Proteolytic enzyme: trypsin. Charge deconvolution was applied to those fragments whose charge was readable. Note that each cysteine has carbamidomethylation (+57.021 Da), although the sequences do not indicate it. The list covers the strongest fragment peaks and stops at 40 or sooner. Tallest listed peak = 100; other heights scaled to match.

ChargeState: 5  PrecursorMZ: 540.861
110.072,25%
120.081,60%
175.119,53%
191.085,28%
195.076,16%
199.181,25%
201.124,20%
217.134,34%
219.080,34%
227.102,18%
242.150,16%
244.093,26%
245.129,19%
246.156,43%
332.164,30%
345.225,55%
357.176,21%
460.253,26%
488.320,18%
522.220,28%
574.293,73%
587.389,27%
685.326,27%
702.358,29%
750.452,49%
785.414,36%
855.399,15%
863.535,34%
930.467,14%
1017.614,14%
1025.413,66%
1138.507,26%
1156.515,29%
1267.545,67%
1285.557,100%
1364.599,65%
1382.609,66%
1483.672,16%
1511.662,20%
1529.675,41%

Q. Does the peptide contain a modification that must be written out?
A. No modification to report.

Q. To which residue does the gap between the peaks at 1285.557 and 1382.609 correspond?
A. Spacing 97.052 -> proline (P), residue mass 97.053.

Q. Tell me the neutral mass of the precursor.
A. The neutral mass is 2699.269 Da, from (m/z − 1.00728) × 5.

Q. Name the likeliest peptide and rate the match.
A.
  ENTHTHAHDLEPFLQDLQNDVAR, probability 0.99

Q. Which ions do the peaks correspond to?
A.
imm H 110.072
imm F 120.081
y1 175.119
internal PF-CO 217.134
internal EP 227.102
internal LQ 242.150
b2 244.093
internal PF 245.129
y2 246.156
y3 345.225
internal LQD 357.176
y4 460.253
b9 2+ 522.220
y5 574.293
y6-NH3 685.326
y6 702.358
y8 930.467
b9-H2O 1025.413
b10-H2O 1138.507
b10 1156.515
b11-H2O 1267.545
b11 1285.557
b12-H2O 1364.599
b12 1382.609
b13-H2O 1511.662
b13 1529.675